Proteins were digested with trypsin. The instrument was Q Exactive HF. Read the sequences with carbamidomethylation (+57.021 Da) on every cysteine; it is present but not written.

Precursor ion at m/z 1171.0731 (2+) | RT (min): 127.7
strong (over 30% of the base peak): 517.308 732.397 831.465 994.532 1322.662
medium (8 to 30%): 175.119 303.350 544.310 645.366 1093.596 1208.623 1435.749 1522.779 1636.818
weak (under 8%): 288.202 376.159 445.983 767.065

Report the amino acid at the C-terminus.
That is arginine (R).

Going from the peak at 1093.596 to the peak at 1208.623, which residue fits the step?
The step is 115.027; aspartate (D) has residue mass 115.027 and matches it.

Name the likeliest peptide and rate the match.
SIGGNFENSLNDVYVSQTQIR
Probability correct: 99%
Alternative assignments: n/a

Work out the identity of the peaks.
175.119 -> y1 | 288.202 -> y2 | 376.159 -> int GGNF | 517.308 -> y4 | 645.366 -> y5 | 732.397 -> y6 | 831.465 -> y7 | 994.532 -> y8 | 1093.596 -> y9 | 1208.623 -> y10 | 1322.662 -> y11 | 1435.749 -> y12 | 1522.779 -> y13 | 1636.818 -> y14